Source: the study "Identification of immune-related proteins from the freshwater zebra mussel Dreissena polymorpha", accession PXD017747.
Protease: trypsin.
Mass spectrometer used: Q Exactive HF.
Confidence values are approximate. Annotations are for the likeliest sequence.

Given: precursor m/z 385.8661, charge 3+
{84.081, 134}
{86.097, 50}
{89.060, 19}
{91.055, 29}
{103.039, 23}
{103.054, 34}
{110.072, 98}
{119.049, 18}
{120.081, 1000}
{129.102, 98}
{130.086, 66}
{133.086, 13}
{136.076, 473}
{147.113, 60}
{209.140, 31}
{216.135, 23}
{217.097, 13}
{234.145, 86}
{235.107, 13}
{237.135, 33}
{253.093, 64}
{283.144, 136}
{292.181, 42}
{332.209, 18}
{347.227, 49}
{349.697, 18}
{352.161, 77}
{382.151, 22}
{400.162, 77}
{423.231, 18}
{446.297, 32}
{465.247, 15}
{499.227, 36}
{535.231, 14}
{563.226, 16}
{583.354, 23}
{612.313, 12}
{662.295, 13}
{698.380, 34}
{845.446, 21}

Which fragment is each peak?
imm(K-NH3) 84.081; imm(L/I) 86.097; imm(H) 110.072; imm(F) 120.081; y1-H2O 129.102; y1-NH3 130.086; imm(Y) 136.076; y1 147.113; int. HV-CO 209.140; y2-H2O 216.135; y2 234.145; int. HV 237.135; int. DH 253.093; a2 283.144; y5 2+ 292.181; y3 347.227; y6 2+ 349.697; int. DHV 352.161; int. FDH 400.162; y7 2+ 423.231; y4 446.297; int. DHVL 465.247; int. FDHV 499.227; int. YFDH 563.226; y5 583.354; y6 698.380; y7 845.446

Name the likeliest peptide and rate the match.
{"FYFDHVLSK": 0.99}